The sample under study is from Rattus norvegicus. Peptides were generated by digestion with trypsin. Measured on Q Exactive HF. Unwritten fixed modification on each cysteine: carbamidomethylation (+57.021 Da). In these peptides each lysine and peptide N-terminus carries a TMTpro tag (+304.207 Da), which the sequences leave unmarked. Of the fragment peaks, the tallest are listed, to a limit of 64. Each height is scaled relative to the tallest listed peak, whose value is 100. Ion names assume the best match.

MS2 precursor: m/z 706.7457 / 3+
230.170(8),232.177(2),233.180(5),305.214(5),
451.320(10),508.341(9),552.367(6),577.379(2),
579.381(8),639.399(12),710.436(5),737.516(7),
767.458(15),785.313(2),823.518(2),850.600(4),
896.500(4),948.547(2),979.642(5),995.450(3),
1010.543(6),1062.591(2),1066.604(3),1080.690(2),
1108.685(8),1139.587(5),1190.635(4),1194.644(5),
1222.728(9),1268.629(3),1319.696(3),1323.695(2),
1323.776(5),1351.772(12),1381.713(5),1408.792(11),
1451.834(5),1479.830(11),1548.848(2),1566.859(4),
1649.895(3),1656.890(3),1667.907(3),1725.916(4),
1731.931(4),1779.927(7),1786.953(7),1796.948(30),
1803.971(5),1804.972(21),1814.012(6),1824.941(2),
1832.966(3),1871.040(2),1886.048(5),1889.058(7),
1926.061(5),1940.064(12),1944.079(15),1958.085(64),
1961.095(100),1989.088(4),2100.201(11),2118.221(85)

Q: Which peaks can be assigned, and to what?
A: y1 +K (451.320), y2 +T (552.367), y3 +S (639.399), y4 +A (710.436), y5 +G (767.458), y6 +E (896.500), y7 +N (1010.543), y8 +E (1139.587), y9 +E (1268.629), y10 +L (1381.713), b1 +K (737.516), b2 +L (850.600), b3 +E (979.642), b4 +E (1108.685), b5 +N (1222.728), b6 +E (1351.772), b7 +G (1408.792), b8 +A (1479.830), b9 +S (1566.859), b10 +T (1667.907), b9-H2O (1548.848), b10-H2O (1649.895), a4 (1080.690), a6 (1323.776), a8 (1451.834), p (2118.221), whole tag (305.214)

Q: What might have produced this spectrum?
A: KLEENEGASTK
Estimated confidence: firm, 99%

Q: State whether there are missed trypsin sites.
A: Cleavage did not occur after K1; the total is 1.

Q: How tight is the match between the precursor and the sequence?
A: theoretical_mz=706.7456; error=+0.1 ppm.

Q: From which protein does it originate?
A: SUMO-activating enzyme subunit 2 (Uba2, B1WC32), residues 612 to 622.